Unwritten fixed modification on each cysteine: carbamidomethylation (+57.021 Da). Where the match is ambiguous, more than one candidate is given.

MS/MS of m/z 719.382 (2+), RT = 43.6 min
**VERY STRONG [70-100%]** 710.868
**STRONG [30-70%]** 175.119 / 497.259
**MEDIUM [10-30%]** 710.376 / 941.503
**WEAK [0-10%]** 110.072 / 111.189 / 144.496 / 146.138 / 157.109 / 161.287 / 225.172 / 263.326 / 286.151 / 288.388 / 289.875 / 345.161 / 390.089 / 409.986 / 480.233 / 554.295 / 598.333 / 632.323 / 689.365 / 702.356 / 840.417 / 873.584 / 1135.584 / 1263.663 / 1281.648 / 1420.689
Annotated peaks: {"110.07": "immonium H", "157.11": "y1-H2O", "175.12": "y1", "286.15": "y2-NH3", "480.23": "y4-NH3", "497.26": "y4", "598.33": "b5", "632.32": "b11 2+", "710.38": "precursor-H2O 2+", "710.87": "precursor-NH3 2+", "840.42": "y7", "941.50": "b8", "1135.58": "b10", "1263.66": "b11", "1281.65": "y11"}
First choice: RIAQETLEGHQR
How sure: 90%
Modified residues: none
Chemical formula: C59H100N22O20
Monoisotopic mass: 1436.7484 Da
Matched intensity: 80%
Backbone bonds with an ion: 5 of 11
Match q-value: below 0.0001
Precursor neutral mass: 1436.749 Da

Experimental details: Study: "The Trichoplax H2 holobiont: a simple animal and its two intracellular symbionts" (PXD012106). Organism of origin: Trichoplax sp. H2. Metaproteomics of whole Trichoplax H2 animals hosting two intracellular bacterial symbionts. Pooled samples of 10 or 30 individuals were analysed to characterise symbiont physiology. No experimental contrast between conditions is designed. Recorded for this sample: material: whole animals. The protease here was trypsin. How were the spectra acquired? On Q Exactive, using HCD.